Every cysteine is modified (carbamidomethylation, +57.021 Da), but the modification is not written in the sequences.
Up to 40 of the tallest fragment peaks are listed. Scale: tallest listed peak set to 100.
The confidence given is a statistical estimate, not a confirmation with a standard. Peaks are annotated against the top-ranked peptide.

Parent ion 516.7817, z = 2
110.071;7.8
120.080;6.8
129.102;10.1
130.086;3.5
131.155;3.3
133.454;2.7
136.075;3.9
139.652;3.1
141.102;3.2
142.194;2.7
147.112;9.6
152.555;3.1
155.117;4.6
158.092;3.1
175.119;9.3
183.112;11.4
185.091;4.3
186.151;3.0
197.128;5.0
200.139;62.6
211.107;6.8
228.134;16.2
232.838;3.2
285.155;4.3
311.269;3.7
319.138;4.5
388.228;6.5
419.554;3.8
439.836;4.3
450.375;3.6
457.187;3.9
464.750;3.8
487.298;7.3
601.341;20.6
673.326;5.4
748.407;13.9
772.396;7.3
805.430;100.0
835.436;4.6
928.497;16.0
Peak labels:
y1	175.119
y3	388.228
y4	487.298
y5	601.341
y6	748.407
y7	805.430
b2	228.134
b3	285.155
y1-NH3	158.092
b2-NH3	211.107
a2	200.139
int. GFN	319.138
F immonium	120.080
ID: NLGFNVNVR (prob. 0.99)
Modified residues: none; Elemental formula: C45H73N15O13; Explained intensity: 65%; Backbone bonds with an ion: 6 of 8; Observed mass: 1031.549 Da; Stretches of unproven order: N1-L2, N7-V8

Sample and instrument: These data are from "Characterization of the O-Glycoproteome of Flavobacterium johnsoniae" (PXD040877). Species: Flavobacterium johnsoniae UW101. Conditions of this sample: strain: UW101; extract: SDS-PAGE gel bands, trypsin digest. The peptides come from proteins digested with trypsin. The experiment used Orbitrap Fusion Lumos as its mass spectrometer.